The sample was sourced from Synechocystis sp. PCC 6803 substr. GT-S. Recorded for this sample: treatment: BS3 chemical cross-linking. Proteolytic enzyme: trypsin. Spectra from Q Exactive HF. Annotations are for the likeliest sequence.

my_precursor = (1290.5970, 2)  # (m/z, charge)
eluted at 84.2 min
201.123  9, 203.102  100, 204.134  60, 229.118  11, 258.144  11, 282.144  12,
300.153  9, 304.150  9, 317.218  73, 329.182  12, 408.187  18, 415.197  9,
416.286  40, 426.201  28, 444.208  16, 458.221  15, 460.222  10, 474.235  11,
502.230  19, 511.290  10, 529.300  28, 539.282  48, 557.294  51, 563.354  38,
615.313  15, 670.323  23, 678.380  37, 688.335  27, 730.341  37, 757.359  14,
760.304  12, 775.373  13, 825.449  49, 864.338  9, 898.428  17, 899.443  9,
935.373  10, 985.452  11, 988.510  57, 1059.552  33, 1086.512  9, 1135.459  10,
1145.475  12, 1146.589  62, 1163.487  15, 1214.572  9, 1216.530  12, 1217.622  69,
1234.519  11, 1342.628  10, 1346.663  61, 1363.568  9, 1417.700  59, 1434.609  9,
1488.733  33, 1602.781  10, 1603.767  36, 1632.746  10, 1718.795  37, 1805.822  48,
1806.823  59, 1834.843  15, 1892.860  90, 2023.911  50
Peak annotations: 1892.860 (y(18)), 317.218 (y(3)), 1217.622 (y(11)), 1146.589 (y(10)), 1346.663 (y(12)), 204.134 (y(2)), 1806.823 (y(17) 13C), 1417.700 (y(13)), 988.510 (y(8)), 557.294 (b(6)), 2023.911 (y(19)), 825.449 (y(7)), 1805.822 (y(17)), 539.282 (b(6)-H2O), 416.286 (y(4)), 563.354 (y(5)), 678.380 (y(6)), 1718.795 (y(16)), 1603.767 (y(15)), 1059.552 (y(9)), 1488.733 (y(14)), 529.300 (a(6)), 426.201 (b(5)-H2O), 688.335 (b(7)), 670.323 (b(7)-H2O), 444.208 (b(5)), 1163.487 (b(12)), 757.359 (b(8)-H2O), 775.373 (b(8)), 1145.475 (b(12)-H2O), 282.144 (b(3)-H2O), 329.182 (ASGL internal), 258.144 (VAS internal), 1234.519 (b(13)), 229.118 (b(2)), 201.123 (a(2)), 1363.568 (b(14)), 1434.609 (b(15)), 300.153 (b(3))
Peptide: EVASGLMSSDDAAEASAYFDFVIGK (firm, 99%)
Mods: none
Elemental formula: C113H170N26O41S
Precursor error: +2.2 ppm
Cleavages seen: 21 of 24
Species: Synechocystis sp.
Neutral mass: 2579.179 Da